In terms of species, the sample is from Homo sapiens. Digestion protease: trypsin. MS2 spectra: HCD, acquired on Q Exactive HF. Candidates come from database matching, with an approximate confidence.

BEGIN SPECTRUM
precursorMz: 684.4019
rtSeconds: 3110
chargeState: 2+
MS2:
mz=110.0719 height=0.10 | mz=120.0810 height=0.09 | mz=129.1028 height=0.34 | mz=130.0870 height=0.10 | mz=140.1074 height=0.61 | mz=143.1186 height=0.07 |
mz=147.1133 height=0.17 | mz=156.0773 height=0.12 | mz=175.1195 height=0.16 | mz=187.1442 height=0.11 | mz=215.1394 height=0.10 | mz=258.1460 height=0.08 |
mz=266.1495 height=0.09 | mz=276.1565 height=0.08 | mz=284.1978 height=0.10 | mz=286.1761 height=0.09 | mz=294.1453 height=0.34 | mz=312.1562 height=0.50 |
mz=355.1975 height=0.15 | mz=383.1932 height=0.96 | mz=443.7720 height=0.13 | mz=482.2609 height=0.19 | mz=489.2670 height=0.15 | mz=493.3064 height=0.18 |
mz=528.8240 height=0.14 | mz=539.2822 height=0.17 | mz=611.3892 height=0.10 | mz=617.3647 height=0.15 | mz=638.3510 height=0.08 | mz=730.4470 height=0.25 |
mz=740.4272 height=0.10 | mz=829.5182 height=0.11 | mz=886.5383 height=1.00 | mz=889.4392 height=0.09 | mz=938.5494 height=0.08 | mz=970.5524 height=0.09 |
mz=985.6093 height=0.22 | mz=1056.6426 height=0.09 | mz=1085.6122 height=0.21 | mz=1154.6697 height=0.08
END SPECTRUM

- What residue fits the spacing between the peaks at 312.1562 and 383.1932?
  A residue mass of 71.0371, that of alanine (A), matches the observed gap of 71.0370.

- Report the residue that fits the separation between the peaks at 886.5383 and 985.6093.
  It works out to 99.0710, which fits valine (V) (residue mass 99.0684).

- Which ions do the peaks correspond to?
  - 147.1133: y(1)
- 276.1565: y(2)
- 489.2670: y(4)
- 617.3647: y(5)
- 730.4470: y(6)
- 829.5182: y(7)
- 886.5383: y(8)
- 443.7720: y(8)++
- 985.6093: y(9)
- 493.3064: y(9)++
- 1056.6426: y(10)
- 528.8240: y(10)++
- 312.1562: b(3)
- 383.1932: b(4)
- 482.2609: b(5)
- 539.2822: b(6)
- 638.3510: b(7)
- 129.1028: y(1)-H2O
- 130.0870: y(1)-NH3
- 258.1460: y(2)-H2O
- 294.1453: b(3)-H2O
- 355.1975: a(4)

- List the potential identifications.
  [-17.0265]-QTVAVGVIKNVEK (confident, 99%)

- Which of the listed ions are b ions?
  b3, b4, b5, b6 and b7.

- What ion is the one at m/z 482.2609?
  That's b(5) at m/z 482.2609, in other words the first 5 residues (QTVAV), charge 1+.

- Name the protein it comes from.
  Elongation factor 1-alpha 2 (EEF1A2, Q05639), residues 431 to 443.